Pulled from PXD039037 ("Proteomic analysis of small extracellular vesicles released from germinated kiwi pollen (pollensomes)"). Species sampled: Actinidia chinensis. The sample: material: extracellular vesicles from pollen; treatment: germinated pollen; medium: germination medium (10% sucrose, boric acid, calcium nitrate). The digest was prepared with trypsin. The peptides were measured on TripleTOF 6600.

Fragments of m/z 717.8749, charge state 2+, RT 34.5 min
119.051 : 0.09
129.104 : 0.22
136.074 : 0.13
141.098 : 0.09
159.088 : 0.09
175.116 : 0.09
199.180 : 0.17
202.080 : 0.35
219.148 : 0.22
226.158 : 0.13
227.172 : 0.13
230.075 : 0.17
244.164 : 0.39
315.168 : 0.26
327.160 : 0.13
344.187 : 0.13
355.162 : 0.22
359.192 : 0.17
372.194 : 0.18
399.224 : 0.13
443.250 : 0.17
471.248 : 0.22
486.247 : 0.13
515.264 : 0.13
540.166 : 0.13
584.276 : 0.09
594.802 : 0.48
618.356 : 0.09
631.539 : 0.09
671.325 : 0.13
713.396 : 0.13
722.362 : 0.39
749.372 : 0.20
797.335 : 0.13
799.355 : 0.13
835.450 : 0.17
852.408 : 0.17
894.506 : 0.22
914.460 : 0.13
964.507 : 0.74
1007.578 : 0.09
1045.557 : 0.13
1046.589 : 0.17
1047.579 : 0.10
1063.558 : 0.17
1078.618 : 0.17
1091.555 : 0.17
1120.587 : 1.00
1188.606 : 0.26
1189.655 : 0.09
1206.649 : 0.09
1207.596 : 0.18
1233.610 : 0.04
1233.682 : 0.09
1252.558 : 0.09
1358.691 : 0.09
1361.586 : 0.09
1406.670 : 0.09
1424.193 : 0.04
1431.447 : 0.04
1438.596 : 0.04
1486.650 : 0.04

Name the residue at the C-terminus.
Lysine (K)

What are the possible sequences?
SNLGVELSLYDPK
Match probability: 99%

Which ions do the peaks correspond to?
immonium Y 136.074, b2 202.080, y2 244.164, b3 315.168, b4-17 355.162, y3 359.192, b4 372.194, internal LGVE 399.224, internal ELSL 443.250, b5 471.248, b7 713.396, y6 722.362, y7 835.450, y8 964.507, y9-18 1045.557, y9 1063.558, y10 1120.587, y11 1233.682

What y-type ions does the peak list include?
y2, y3, y6, y7, y8, y9, y10 and y11.

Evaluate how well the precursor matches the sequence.
Computed m/z 717.8774, giving -3.5 ppm error.

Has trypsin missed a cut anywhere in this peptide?
No, none.